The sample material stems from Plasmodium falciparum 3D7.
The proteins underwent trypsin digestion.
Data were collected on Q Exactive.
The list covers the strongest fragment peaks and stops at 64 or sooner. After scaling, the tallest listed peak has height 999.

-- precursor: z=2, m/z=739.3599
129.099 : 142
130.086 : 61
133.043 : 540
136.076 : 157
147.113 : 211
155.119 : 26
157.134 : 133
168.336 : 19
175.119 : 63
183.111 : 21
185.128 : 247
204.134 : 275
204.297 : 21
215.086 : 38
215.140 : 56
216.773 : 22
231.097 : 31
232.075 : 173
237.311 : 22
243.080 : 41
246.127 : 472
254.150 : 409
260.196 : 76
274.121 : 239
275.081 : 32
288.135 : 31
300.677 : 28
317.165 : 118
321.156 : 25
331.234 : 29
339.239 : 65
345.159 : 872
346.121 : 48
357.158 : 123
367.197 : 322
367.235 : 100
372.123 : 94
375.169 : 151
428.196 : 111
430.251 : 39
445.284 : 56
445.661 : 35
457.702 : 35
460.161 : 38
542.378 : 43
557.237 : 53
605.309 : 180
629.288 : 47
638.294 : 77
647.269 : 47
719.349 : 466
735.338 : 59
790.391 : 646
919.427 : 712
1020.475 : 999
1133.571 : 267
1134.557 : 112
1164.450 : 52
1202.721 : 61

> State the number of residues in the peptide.
Peptide length = 13 residues.

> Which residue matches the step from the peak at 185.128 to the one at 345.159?
The separation is 160.031, consistent with cysteine (C) with carbamidomethylation at residue mass 160.031.

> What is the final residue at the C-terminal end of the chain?
It is lysine (K).

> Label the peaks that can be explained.
y1+ 147.113 | y2+ 260.196 | y3+ 331.234 | y4+ 445.284 | y5+ 605.309 | y6+ 719.349 | y7+ 790.391 | y8+ 919.427 | y9+ 1020.475 | y10+ 1133.571 | b2+ 185.128 | b3+ 345.159 | y1-NH3+ 130.086 | y11-H2O++ 638.294 | a2+ 157.134 | a3+ 317.165 | internal-LT 215.140 | internal-TE 231.097 | internal-AC(cam) 232.075 | internal-C(cam)L-CO 246.127 | internal-C(cam)L 274.121 | internal-NC(cam) 275.081 | internal-ANC(cam) 346.121 | internal-C(cam)LT-H2O 357.158 | internal-C(cam)LT 375.169 | internal-ANC(cam)N 460.161 | imm C(cam) 133.043

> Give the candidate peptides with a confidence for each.
IAC(cam)LTEANC(cam)NALK - near certain